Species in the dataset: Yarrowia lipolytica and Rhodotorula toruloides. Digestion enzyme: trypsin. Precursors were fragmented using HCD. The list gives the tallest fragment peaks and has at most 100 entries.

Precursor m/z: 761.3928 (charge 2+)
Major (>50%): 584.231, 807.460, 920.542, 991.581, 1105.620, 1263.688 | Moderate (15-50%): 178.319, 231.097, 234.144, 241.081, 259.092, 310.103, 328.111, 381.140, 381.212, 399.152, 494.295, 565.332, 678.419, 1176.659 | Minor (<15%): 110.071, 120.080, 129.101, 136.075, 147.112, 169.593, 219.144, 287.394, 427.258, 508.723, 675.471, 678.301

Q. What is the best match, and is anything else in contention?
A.
1. EESANALELAIFSK, 0.99

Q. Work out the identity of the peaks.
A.
* 120.080 = F immonium
* 129.101 = y1-H2O
* 147.112 = y1
* 231.097 = a2
* 234.144 = y2
* 241.081 = b2-H2O
* 259.092 = b2
* 328.111 = b3-H2O
* 381.212 = y3
* 399.152 = b4-H2O
* 494.295 = y4
* 565.332 = y5
* 584.231 = b6-H2O
* 678.419 = y6
* 807.460 = y7
* 920.542 = y8
* 991.581 = y9
* 1105.620 = y10
* 1176.659 = y11
* 1263.688 = y12

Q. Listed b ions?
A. b2.

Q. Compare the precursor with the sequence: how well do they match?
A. Since the calculated m/z is 761.3934, the error works out to -0.8 ppm.